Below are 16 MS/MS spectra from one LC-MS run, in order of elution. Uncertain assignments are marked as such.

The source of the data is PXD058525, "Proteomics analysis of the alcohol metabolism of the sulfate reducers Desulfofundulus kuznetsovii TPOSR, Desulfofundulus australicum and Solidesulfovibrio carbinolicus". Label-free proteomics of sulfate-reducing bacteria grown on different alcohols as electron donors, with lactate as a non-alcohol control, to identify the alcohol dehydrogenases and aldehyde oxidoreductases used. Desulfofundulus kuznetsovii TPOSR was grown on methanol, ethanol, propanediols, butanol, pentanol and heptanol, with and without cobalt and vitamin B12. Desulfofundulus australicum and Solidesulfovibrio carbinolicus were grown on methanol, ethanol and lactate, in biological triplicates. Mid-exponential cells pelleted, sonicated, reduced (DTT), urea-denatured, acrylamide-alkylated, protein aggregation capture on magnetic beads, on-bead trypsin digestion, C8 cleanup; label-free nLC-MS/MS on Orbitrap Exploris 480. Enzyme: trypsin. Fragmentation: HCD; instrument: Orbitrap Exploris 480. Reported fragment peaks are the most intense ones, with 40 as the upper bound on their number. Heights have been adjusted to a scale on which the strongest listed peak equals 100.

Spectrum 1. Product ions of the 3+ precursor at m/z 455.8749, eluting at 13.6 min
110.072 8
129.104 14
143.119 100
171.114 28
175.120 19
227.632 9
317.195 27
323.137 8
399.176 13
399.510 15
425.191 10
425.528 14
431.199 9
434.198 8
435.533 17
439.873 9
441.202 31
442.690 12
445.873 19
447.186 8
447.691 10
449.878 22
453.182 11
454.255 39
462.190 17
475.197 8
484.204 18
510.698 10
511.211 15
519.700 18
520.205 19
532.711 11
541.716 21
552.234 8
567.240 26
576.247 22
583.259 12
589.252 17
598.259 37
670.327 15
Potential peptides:
* GLLDTSASEHAAR with a calcium ion in place of two protons (+37.947 Da) (unlocalised) (probable)
From protein: ATP synthase gamma chain (atpG, A0A4P6HS73)
Location: 235-247
Measured neutral mass: 1364.603 Da
Ion assignments: 110.072 is Imm-H; 143.119 is a2; 171.114 is b2; 175.120 is y1; 227.632 is y4^2; 317.195 is y3; 399.176 is y11^3; 399.510 is y11^3 13C; 449.878 is precursor-18^3; 454.255 is y4; 532.711 is y10-18^2; 541.716 is y10^2; 589.252 is y11-18^2; 598.259 is y11^2; 670.327 is y6

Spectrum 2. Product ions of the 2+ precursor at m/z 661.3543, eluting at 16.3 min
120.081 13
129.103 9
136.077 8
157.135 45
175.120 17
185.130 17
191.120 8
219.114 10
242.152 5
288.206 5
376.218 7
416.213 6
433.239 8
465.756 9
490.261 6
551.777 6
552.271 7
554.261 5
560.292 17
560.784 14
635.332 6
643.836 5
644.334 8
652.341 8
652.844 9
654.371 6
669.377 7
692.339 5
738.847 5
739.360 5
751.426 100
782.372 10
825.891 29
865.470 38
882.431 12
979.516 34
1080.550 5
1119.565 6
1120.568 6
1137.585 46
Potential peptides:
* AIGTNNPH[Oxidation]NVLR (likely)
Measured neutral mass: 1320.694 Da
Ion assignments: 157.135 is a2; 175.120 is y1; 185.130 is b2; 242.152 is b3; 288.206 is y2; 376.218 is y6^2; 433.239 is y7^2; 490.261 is y8^2; 554.261 is b6-17; 560.292 is y10-18^2; 560.784 is y10-17^2; 652.844 is precursor-17^2; 654.371 is y5; 751.426 is y6; 865.470 is y7; 979.516 is y8; 1119.565 is y10-18; 1120.568 is y10-18 13C; 1137.585 is y10

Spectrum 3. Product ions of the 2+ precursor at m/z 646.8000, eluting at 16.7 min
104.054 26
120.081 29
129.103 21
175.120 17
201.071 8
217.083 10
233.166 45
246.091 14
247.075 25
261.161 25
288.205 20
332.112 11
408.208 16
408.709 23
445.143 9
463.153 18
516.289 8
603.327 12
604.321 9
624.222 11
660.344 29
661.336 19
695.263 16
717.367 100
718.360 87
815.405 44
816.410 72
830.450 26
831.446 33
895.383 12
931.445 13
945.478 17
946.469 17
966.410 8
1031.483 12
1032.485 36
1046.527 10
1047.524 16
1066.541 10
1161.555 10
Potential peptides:
* MN[Deamidated]TDLGGSGGNLR (confident)
Calculated mass: 1291.5827 Da
Explained intensity: 36%
From protein: Dissimilatory-type sulfite reductase subunit alpha (dsrA, A0A4P6I528)
Location: 160-172
Measured neutral mass: 1291.585 Da
Ion assignments: 104.054 is Imm-M; 175.120 is y1; 247.075 is b2; 288.205 is y2; 332.112 is internal N[Deamidated]TD; 445.143 is b4-18; 463.153 is b4; 516.289 is y5; 603.327 is y6; 660.344 is y7; 717.367 is y8; 830.450 is y9; 945.478 is y10; 1046.527 is y11; 1161.555 is y12

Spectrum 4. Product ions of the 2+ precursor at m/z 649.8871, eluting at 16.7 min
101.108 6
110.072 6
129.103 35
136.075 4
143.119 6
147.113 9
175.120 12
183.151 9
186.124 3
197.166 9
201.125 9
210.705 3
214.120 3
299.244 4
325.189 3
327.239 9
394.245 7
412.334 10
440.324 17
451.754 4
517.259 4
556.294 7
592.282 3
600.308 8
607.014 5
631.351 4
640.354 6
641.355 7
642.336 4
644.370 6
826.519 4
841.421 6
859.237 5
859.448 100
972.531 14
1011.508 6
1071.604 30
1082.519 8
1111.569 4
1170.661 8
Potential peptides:
* KVVIPVAGW[Oxidation]GTR (likely)
Measured neutral mass: 1297.760 Da
Ion assignments: 101.108 is a1; 175.120 is y1; 299.244 is a3; 325.189 is internal PVAG; 327.239 is b3; 440.324 is b4; 517.259 is y4-18; 592.282 is y5; 841.421 is y8-18; 859.448 is y8; 972.531 is y9; 1071.604 is y10; 1170.661 is y11

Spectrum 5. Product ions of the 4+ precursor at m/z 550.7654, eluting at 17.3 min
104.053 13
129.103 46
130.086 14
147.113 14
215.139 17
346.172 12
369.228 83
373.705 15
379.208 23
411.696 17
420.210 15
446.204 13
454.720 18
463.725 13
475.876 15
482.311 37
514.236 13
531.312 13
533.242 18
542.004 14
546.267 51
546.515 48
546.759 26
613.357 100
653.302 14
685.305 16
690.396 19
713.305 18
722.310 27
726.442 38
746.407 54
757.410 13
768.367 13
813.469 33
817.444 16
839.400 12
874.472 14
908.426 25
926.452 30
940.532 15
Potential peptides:
* EIFKNQAMEEGKPEAIAEK with a calcium ion in place of two protons (+37.947 Da) (unlocalised) (possible)
Measured neutral mass: 2199.032 Da
Ion assignments: 104.053 is Imm-M; 129.103 is y1-18; 130.086 is y1-17; 147.113 is y1; 215.139 is a2; 379.208 is y7^2; 514.236 is b13^3; 531.312 is y5; 546.267 is b9^2; 546.515 is precursor-17^4; 653.302 is y17^3; 685.305 is y12^2; 713.305 is b12-18^2; 722.310 is b12^2; 757.410 is y7

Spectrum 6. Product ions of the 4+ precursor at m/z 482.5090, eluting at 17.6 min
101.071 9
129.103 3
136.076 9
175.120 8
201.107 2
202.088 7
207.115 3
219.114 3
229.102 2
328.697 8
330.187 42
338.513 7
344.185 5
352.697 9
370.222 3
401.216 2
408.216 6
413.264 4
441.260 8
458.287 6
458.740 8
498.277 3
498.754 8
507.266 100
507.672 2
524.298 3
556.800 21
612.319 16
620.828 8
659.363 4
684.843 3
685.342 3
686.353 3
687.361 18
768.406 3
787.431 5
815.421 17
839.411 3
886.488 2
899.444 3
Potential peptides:
* RVGGAT[Dehydrated]YQVPMEVRPER (probable)
Calculated mass: 1925.9894 Da
Explained intensity: 76%
From protein: Small ribosomal subunit protein uS7 (rpsG, A0A4P6HMJ3)
Location: 79-95
Measured neutral mass: 1926.007 Da
Ion assignments: 101.071 is Imm-Q; 136.076 is Imm-Y; 175.120 is y1; 201.107 is internal PM-28; 229.102 is internal PM; 328.697 is y5^2; 338.513 is y8^3; 344.185 is b7^2; 370.222 is b4; 401.216 is y3; 408.216 is b8^2; 413.264 is a5; 441.260 is b5; 458.740 is y7^2; 498.754 is y8-17^2; 507.266 is y8^2; 524.298 is b6; 556.800 is y9^2; 612.319 is y10-17^2; 620.828 is y10^2; 659.363 is a7; 687.361 is b7; 768.406 is y6-17; 787.431 is a8; 815.421 is b8; 899.444 is y7-17

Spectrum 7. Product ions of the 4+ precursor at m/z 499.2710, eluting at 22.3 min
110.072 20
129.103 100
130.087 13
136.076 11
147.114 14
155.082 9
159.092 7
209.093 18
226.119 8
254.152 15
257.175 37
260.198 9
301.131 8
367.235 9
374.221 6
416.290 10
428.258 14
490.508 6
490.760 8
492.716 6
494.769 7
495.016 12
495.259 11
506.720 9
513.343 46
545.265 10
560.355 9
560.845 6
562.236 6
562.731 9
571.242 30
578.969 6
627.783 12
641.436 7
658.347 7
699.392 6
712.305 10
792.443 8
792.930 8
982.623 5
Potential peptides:
* N[Ammonia-loss]KGQWDYHEIVKPGVLK (likely)
Measured neutral mass: 1993.055 Da
Ion assignments: 110.072 is Imm-H; 129.103 is y1-18; 130.087 is y1-17; 136.076 is Imm-Y; 147.114 is y1; 155.082 is internal PG; 159.092 is Imm-W; 209.093 is b2-17; 226.119 is b2; 254.152 is internal PGV; 257.175 is y5^2; 260.198 is y2; 301.131 is internal YH; 367.235 is internal PGVL; 416.290 is y4; 428.258 is y11^3; 494.769 is precursor-18^4; 495.016 is precursor-17^4; 506.720 is b8^2; 513.343 is y5; 560.355 is y10^2; 562.236 is b9-18^2; 562.731 is b9-17^2; 571.242 is b9^2; 578.969 is b15^3; 627.783 is b10^2; 641.436 is y6; 699.392 is y12^2; 712.305 is b6; 792.443 is y13^2; 982.623 is y9

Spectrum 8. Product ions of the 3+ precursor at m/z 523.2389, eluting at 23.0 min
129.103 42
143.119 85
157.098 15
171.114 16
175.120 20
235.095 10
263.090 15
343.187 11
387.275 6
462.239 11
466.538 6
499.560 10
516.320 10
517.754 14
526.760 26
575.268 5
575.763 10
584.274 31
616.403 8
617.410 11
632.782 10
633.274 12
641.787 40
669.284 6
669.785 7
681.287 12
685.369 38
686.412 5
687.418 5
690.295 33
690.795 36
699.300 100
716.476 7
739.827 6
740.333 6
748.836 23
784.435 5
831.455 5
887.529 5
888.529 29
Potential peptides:
* AVDDDEQAGIEIVR with a calcium ion in place of two protons (+37.947 Da) (unlocalised) (probable)
From protein: Chaperonin GroEL (groL, A0A4V0YRB5)
Location: 431-444
Measured neutral mass: 1566.695 Da
Ion assignments: 143.119 is a2; 171.114 is b2; 175.120 is y1; 387.275 is y3; 466.538 is y12^3; 499.560 is y13^3; 516.320 is y4; 517.754 is y9-18^2; 526.760 is y9^2; 575.268 is y10-18^2; 575.763 is y10-17^2; 584.274 is y10^2; 632.782 is y11-18^2; 633.274 is y11-17^2; 641.787 is y11^2; 690.295 is y12-18^2; 690.795 is y12-17^2; 699.300 is y12^2; 739.827 is y13-18^2; 740.333 is y13-18^2 13C; 748.836 is y13^2

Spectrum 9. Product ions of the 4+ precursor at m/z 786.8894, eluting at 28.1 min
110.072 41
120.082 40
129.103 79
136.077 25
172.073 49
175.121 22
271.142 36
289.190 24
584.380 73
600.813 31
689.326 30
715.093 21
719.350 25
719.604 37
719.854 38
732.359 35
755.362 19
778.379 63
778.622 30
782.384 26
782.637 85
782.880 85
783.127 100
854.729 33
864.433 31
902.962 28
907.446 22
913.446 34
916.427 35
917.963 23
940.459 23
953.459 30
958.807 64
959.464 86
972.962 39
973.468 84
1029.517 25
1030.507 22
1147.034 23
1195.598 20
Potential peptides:
* NGVHDALKDHLIENNGIAFGYEDPVVAAK plus a calcium ion in place of two protons (+37.947 Da), site not determined (possible)
Measured neutral mass: 3143.528 Da
Ion assignments: 110.072 is Imm-H; 120.082 is Imm-F; 129.103 is y1-18; 136.077 is Imm-Y; 172.073 is b2; 271.142 is b3; 289.190 is y3; 584.380 is y6; 600.813 is b11^2; 719.350 is y26^4; 719.604 is y26^4 13C; 719.854 is y26^4 13C2; 732.359 is y20^3; 782.384 is precursor-18^4; 782.637 is precursor-17^4; 916.427 is y17^2; 958.807 is y26^3; 972.962 is y18^2; 973.468 is y18^2 13C; 1147.034 is y21-17^2; 1195.598 is y11

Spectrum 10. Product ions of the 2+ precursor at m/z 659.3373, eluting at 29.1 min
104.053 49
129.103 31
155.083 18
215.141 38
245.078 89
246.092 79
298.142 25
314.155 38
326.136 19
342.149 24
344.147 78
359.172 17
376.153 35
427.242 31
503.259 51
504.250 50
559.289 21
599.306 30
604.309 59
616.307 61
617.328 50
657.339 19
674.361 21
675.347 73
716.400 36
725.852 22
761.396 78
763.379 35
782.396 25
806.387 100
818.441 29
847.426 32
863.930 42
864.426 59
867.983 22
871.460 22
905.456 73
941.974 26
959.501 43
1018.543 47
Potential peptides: no reliable match
Measured neutral mass: 1316.660 Da

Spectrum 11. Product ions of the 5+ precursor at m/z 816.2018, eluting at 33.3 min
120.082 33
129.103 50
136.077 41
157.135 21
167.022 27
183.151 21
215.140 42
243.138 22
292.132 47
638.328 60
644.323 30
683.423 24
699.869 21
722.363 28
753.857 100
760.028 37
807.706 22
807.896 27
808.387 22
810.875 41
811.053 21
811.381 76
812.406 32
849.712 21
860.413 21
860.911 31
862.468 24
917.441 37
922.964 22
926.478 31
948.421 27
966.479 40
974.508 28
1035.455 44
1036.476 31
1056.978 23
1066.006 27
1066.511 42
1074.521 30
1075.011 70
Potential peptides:
* EIYQPW[Oxidation]HTFKDNVGISTDPIVNPNFISPHNFM[Oxidation]MR (unlikely)
* EIYQPW[Oxidation]HTFKDNVGISTDPIVNPNFISPHNFMM[Oxidation]R (unlikely)
* EIYQPWH[Oxidation]TFKDNVGISTDPIVNPNFISPHNFM[Oxidation]MR (unlikely)
The site of the modification is ambiguous.
Measured neutral mass: 4075.973 Da
Ion assignments for the leading candidate: 120.082 is Imm-F; 136.077 is Imm-Y; 215.140 is a2; 243.138 is b2; 753.857 is y12^2; 810.875 is y13^2; 811.381 is y13^2 13C; 860.413 is y14^2; 860.911 is y14^2 13C; 922.964 is b15^2; 948.421 is y7; 966.479 is b16^2; 1035.455 is y8; 1066.006 is b18-17^2; 1066.511 is b18-17^2 13C; 1074.521 is b18^2

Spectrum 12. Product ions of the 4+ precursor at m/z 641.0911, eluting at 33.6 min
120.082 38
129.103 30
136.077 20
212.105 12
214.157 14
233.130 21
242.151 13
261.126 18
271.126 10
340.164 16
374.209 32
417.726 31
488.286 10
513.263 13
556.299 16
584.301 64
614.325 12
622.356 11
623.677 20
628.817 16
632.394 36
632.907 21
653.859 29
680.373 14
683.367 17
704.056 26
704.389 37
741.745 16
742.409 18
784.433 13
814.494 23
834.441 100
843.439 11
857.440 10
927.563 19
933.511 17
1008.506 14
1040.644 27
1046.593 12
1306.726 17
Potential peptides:
* MRPAGAVNLDT[Dehydrated]FPYLVPDEAFKK (unlikely)
* MRPAGAVNLD[Dehydrated]TFPYLVPDEAFKK (unlikely)
The site of the modification is ambiguous.
Measured neutral mass: 2560.335 Da
Ion assignments for the leading candidate: 120.082 is Imm-F; 129.103 is y1-18; 136.077 is Imm-Y; 233.130 is internal PY-28; 261.126 is internal PY; 271.126 is b2-17; 374.209 is internal PYL; 417.726 is y7^2; 513.263 is b5; 584.301 is b6; 622.356 is y5; 653.859 is y11^2; 683.367 is b7; 834.441 is y7; 933.511 is y8; 1008.506 is b10-17; 1046.593 is y9; 1306.726 is y11

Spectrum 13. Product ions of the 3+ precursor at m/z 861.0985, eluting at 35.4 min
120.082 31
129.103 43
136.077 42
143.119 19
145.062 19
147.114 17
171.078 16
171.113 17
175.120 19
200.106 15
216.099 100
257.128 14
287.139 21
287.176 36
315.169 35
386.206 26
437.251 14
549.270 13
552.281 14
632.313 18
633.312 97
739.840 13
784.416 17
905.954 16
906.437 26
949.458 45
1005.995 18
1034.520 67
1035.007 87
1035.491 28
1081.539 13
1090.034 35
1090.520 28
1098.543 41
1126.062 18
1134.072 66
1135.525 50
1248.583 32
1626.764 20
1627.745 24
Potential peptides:
* SGAVAQGLSAINTYLGKN[Ammonia-loss]DADDYVR (likely)
Measured neutral mass: 2580.274 Da
Ion assignments: 136.077 is Imm-Y; 143.119 is internal AV-28; 145.062 is b2; 171.113 is internal AV; 175.120 is y1; 200.106 is internal AQ; 216.099 is b3; 257.128 is internal AQG; 287.176 is a4; 315.169 is b4; 386.206 is b5; 437.251 is y3; 552.281 is y4; 905.954 is y16^2; 949.458 is y17^2; 1005.995 is y18^2; 1034.520 is y19^2; 1090.034 is y20-17^2; 1098.543 is y20^2; 1134.072 is y21^2; 1135.525 is y10; 1248.583 is y11; 1626.764 is y14

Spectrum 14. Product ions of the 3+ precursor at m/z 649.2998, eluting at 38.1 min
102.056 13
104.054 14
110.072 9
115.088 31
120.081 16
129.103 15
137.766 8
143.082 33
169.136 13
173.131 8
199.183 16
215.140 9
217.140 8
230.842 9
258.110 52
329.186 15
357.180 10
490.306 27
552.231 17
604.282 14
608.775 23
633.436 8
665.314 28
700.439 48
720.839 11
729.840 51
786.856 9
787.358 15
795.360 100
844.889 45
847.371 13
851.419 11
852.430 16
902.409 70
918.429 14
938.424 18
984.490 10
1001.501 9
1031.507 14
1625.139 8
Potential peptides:
* AADVMELLSFNEGNNSGR + a sodium ion in place of a proton (+21.982 Da) (site open) (possible)
Measured neutral mass: 1944.878 Da
Ion assignments: 102.056 is Imm-E; 104.054 is Imm-M; 115.088 is a2; 120.081 is Imm-F; 143.082 is b2; 258.110 is b3; 329.186 is a4; 357.180 is b4; 552.231 is y10^2; 604.282 is y6; 608.775 is y11^2; 665.314 is y12^2; 720.839 is y13-18^2; 729.840 is y13^2; 795.360 is y14^2; 844.889 is y15^2; 902.409 is y16^2

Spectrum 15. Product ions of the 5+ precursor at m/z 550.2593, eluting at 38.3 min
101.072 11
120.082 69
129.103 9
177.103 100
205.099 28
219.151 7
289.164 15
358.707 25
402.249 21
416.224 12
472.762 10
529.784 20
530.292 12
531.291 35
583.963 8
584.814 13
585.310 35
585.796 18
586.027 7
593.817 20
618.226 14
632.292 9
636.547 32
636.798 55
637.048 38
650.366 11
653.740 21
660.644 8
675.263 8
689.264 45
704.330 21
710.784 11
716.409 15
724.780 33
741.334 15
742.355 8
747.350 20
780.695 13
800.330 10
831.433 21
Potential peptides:
* GFGFVEMDDAGAAAAIQNLDGKELGGR, carrying a potassium ion in place of a proton (+37.956 Da) at an undetermined site (probable)
From protein: RNA-binding protein (C3Y92_15630, A0A4V0YR51)
Location: 45-71
Measured neutral mass: 2746.260 Da
Ion assignments: 101.072 is Imm-Q; 120.082 is Imm-F; 177.103 is a2; 205.099 is b2; 289.164 is y3; 358.707 is y7^2; 402.249 is y4; 416.224 is y8^2; 472.762 is y9^2; 529.784 is y10^2; 531.291 is y5; 584.814 is y11-18^2; 585.310 is y11-17^2; 593.817 is y11^2; 650.366 is y12^2; 660.644 is y20^3; 704.330 is y21^3; 716.409 is y7; 747.350 is y22^3; 831.433 is y8

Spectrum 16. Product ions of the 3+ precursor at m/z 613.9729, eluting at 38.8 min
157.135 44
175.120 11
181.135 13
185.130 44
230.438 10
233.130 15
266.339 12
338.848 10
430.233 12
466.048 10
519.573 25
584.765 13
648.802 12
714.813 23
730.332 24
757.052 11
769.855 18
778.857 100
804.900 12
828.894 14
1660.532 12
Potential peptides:
* ALVPYMGGLEVLEPEGK + a calcium ion in place of two protons (+37.947 Da) (site open) (possible)
Measured neutral mass: 1838.897 Da
Ion assignments: 157.135 is a2; 185.130 is b2; 430.233 is y4; 519.573 is y14^3; 648.802 is y12^2; 730.332 is y13^2; 769.855 is y14-18^2; 778.857 is y14^2